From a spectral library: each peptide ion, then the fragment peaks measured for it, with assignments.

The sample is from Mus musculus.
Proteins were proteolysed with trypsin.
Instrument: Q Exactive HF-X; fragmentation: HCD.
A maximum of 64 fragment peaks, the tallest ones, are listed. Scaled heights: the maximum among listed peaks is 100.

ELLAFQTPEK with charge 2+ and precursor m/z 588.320
84.045,9 = E-H2O immonium
84.081,18 = K-NH3 immonium
86.097,98 = L/I immonium
101.071,8 = Q immonium
102.056,10 = a1
110.072,22
120.081,35 = F immonium
129.102,43 = y1-H2O
130.065,5
130.086,15 = y1-NH3
131.118,4
136.076,15
143.118,5
147.113,21 = y1
155.081,5
157.134,15 = int. LA-CO
159.092,7
169.133,6
171.113,5
173.129,6
175.119,9
183.113,4
185.129,10 = int. LA
185.165,8
187.144,6
191.117,5
197.128,26
199.180,6
201.124,7
215.139,100 = a2
219.149,5
225.123,16 = b2-H2O
226.120,5
227.102,8 = int. PE
230.113,4 = int. QT
242.151,8
243.134,56 = b2
246.181,8
257.140,8
276.134,5 = int. FQ
285.136,7
310.214,8
325.187,12
338.208,36 = b3-H2O
343.198,10
347.228,9
355.198,7 = y3-H2O
356.218,10 = b3
373.208,62 = y3
409.244,10 = b4-H2O
418.265,5
424.259,10
448.216,5 = int. AFQT
456.242,5 = y4-H2O
456.790,6
474.256,26 = y4
570.359,6
584.302,6 = y5-H2O
585.292,10 = y5-NH3
602.313,16 = y5
749.383,59 = y6
820.420,57 = y7
891.487,4
933.504,26 = y8
Confidence: 99%

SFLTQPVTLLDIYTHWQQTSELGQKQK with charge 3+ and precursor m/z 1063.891
230.113,12 = int. TQ
235.107,42 = b2
238.874,4
298.175,6 = int. PVT
302.841,11
325.187,6 = int. QPV
343.197,7 = int. LTQ
348.190,29 = b3
403.261,5 = y3
410.076,7
410.130,6
411.261,6 = int. PVTL
431.231,23 = b4-H2O
449.239,15 = b4
559.281,5 = b5-H2O
577.296,8 = b5
588.344,7 = y5
639.368,6 = int. PVTLLD
697.603,6
701.424,5 = y6
858.743,5
864.334,5
908.808,9
917.515,5 = y8
988.008,5 = y16²⁺
988.499,9
1018.530,5
1045.517,12 = y17²⁺
1059.898,6
1102.047,5 = y18²⁺
1102.547,8 = y18²⁺ M+1
1160.102,5
1163.551,6
1209.108,10 = y20²⁺
1209.637,21
1210.606,5
1234.623,7
1258.629,7
1274.671,6 = y11
1298.672,21 = y22-NH3²⁺
1307.172,100 = y22²⁺
1340.697,5
1362.690,17 = y23-NH3²⁺
1421.714,10 = y24²⁺
1460.726,10 = y12
1529.775,6
1698.833,9 = y14
1861.929,6 = y15
1862.913,8
1912.918,6
1913.891,5
1975.973,6
Confidence: 99%

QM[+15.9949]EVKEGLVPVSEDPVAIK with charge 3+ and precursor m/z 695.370
147.113,10 = y1
169.133,51 = int. VP-CO
171.112,5 = int. GL
195.076,7
197.128,26 = int. VP
217.502,13
217.528,9
249.124,7
259.074,7 = b2-NH3
260.197,11 = y2
268.166,7 = int. PVA
276.101,5 = b2
277.118,6
284.161,9 = int. PVS
331.234,10 = y3
388.117,15 = b3-NH3
413.202,5 = int. PVSE
428.249,17 = int. KEGL
443.230,9
452.234,9
459.193,9
486.200,8 = b4-H2O
487.186,12 = b4-NH3
492.763,31
501.766,10
504.210,9 = b4
506.758,5 = b9-H2O²⁺
518.786,6 = y10-H2O²⁺
520.241,7
527.359,58 = y5
527.792,46 = y10²⁺
528.226,16 = int. PVSED
599.262,8
642.379,10 = y6
686.348,5
712.348,9
724.348,7
748.379,9
754.383,7
771.422,12 = y7
782.334,13
795.386,18
801.340,6 = b7-NH3
806.739,8
858.455,83 = y8
868.137,6
886.436,5
900.970,5
908.464,9
913.437,5 = b8-H2O
914.425,15 = b8-NH3
929.399,6
931.461,12 = b8
948.510,5
957.523,32 = y9
966.510,8
974.002,11
985.499,6
1012.499,13 = b9-H2O
1013.496,17 = b9-NH3
1014.477,7
1030.518,13 = b9
1054.575,100 = y10
1056.572,10
Confidence: 99%

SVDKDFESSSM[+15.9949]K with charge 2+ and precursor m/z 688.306
110.071,12
129.102,100 = y1-H2O
130.087,9 = y1-NH3
147.112,13 = y1
155.081,3
159.113,24 = a2
175.090,4
175.119,4
186.124,7
187.108,8 = b2
199.073,3
203.085,3
209.092,6
226.118,19
230.151,4 = y2-CH4SO
244.129,11
261.157,4
283.145,4
283.178,11
294.151,3 = y2
302.133,4 = b3
323.136,3
343.161,3
381.182,3 = y3
410.127,3
412.217,6 = b4-H2O
527.246,8 = b5-H2O
537.746,4 = y9²⁺
545.260,5 = b5
555.247,6 = y5
563.258,9 = y10-CH4SO²⁺
595.258,7 = y10²⁺
609.338,11
609.842,22
640.315,3
645.660,5
647.301,5
656.306,23 = precursor-CH4SO²⁺
657.376,4
657.883,5
665.369,3
665.881,5
666.885,9
670.373,6
678.885,21
679.386,26
681.292,3
712.891,5
732.363,5
767.357,3 = y7-CH4SO
769.389,4
803.393,4
809.383,3
826.406,8
831.360,7 = y7
874.437,5
882.381,10 = y8-CH4SO
883.395,3
897.479,4
917.962,7
946.373,10 = y8
947.392,4
1125.522,5
1189.493,5 = y10
Confidence: 99%